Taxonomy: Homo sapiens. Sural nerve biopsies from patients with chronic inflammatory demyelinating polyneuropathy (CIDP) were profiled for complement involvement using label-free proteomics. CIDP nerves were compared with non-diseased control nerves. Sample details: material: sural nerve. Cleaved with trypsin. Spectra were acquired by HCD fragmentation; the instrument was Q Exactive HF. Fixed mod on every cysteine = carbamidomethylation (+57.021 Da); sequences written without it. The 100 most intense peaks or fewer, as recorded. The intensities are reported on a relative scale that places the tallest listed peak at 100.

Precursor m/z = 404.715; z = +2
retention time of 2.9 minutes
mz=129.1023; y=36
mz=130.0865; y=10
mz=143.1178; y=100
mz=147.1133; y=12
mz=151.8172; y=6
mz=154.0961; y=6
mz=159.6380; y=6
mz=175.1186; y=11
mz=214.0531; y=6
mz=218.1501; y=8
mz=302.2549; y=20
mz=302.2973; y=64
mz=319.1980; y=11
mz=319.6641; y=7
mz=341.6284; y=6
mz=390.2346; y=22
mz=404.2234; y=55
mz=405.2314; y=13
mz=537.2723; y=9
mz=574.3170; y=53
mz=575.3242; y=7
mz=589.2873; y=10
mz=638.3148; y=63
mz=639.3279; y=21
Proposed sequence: GITM(+15.99)ATAK (99%)
Modified residues: oxidation on M4
Theoretical neutral mass: 807.4160 Da
Share of listed intensity explained: 60%
Backbone bonds with an ion: 6 of 7
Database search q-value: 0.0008
Precursor neutral mass: 807.415 Da
Residues whose order the peaks leave open: G1-I2
Fragment annotation:
147.1133 y1
218.1501 y2
319.1980 y3
390.2346 y4
537.2723 y5
638.3148 y6
319.6641 y6^2
129.1023 y1-H2O
130.0865 y1-NH3
574.3170 y6-CH4SO
143.1178 a2
575.3242 y6-CH4SO isotope